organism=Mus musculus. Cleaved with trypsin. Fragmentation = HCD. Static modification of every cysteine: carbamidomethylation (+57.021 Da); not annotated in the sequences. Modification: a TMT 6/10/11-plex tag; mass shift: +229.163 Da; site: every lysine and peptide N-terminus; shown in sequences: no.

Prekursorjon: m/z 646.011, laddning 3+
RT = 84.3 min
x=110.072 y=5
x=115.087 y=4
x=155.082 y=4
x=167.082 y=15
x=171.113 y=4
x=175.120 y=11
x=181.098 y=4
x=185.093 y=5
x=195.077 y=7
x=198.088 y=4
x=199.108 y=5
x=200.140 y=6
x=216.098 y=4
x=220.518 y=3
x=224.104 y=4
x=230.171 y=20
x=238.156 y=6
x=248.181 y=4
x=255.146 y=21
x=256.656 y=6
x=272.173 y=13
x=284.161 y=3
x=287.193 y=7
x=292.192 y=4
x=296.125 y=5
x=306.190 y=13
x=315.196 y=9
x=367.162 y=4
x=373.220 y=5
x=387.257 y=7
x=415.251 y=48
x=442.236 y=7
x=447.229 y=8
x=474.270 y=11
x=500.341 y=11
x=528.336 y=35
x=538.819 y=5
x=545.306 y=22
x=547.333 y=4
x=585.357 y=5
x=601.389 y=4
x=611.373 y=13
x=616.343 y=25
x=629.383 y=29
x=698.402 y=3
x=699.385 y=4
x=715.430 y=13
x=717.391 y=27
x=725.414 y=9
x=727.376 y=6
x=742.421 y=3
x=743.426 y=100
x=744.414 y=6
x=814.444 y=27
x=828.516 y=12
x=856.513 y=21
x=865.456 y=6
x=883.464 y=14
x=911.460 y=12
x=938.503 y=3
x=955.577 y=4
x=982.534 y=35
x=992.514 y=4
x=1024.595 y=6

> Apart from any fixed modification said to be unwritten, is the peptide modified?
Yes, the following: phosphorylation on S8.

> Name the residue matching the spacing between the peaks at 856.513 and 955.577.
The distance between the peaks is 99.064, which fits the residue mass of valine (V), 99.068.

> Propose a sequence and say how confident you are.
GQLTNIVS(+79.97)PTAATTPR, confident

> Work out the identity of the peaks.
mz,ion
171.113,internal-PT-28
175.120,y1
181.098,internal-PT-18
198.088,internal-TN-18
199.108,internal-PT
216.098,internal-TN
230.171,tag ion
255.146,y2-17
272.173,y2
287.193,b1
373.220,y3
387.257,a2
415.251,b2
442.236,y9-98^2+
474.270,y4
500.341,a3
528.336,b3
545.306,y5
601.389,a4
611.373,b4-18
616.343,y6
629.383,b4
699.385,y7-18
715.430,a5
717.391,y7
725.414,b5-18
743.426,b5
814.444,y8
828.516,a6
856.513,b6
883.464,y9-98
955.577,b7
982.534,y10-98
1024.595,b8-98

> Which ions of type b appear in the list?
b1, b2, b3, b4, b5, b6 and b7.

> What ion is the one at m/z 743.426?
The signal at m/z 743.426 corresponds to b5, namely the first 5 residues (GQLTN), charge 1+.